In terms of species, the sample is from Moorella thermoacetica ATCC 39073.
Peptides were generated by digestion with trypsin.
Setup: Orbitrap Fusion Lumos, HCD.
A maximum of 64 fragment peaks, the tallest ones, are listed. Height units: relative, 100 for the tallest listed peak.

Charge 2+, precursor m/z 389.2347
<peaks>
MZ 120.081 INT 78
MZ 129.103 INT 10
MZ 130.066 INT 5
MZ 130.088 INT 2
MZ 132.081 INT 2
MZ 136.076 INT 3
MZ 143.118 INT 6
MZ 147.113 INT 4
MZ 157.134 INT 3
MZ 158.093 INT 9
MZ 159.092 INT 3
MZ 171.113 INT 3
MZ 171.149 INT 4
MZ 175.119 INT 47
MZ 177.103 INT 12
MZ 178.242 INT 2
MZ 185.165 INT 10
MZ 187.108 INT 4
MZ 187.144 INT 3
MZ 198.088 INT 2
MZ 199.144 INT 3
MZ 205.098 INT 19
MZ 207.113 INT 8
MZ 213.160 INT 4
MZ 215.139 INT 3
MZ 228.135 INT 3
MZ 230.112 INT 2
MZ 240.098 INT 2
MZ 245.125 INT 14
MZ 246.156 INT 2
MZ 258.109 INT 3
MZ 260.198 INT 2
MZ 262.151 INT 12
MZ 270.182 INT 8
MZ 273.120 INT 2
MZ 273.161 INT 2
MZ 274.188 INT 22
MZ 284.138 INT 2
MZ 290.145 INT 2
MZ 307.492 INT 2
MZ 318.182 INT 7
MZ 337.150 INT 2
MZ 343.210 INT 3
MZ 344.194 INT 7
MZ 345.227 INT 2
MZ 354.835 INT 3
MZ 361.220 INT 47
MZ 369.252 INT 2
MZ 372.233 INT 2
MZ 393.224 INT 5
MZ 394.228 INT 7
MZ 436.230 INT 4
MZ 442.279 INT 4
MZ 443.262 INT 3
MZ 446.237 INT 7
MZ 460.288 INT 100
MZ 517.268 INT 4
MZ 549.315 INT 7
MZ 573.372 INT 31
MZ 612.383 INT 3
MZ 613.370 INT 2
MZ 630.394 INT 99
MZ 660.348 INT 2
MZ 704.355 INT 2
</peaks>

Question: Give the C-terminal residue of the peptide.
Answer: Residue: arginine (R).

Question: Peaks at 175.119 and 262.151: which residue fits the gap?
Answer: Between the peaks lies a gap of 87.032, matching serine (S), for which the residue mass is 87.032.

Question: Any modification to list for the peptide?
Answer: No reportable modification.

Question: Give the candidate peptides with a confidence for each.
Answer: FGIVVSR
Reliability: 99%
Other possibilities: none in contention

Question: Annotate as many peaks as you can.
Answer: 120.08 = Imm-F, 143.12 = int(GI-CO), 158.09 = y1-NH3, 171.11 = int(GI), 171.15 = int(VV-CO), 175.12 = y1, 177.10 = a2, 185.17 = int(IV-CO), 187.11 = int(VS), 199.14 = int(VV), 205.10 = b2, 213.16 = int(IV), 245.13 = y2-NH3, 262.15 = y2, 270.18 = int(GIV), 318.18 = b3, 343.21 = y3-H2O, 344.19 = y3-NH3, 361.22 = y3, 369.25 = int(GIVV), 442.28 = y4-H2O, 443.26 = y4-NH3, 460.29 = y4, 573.37 = y5, 612.38 = y6-H2O, 613.37 = y6-NH3, 630.39 = y6

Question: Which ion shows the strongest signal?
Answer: m/z 460.288 corresponds to y4, i.e. the last 4 residues (VVSR), charge 1+.

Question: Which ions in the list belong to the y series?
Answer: y1, y2, y3, y4, y5 and y6.

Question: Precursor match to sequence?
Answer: Calculated m/z 389.2345 implies an error of +0.5 ppm.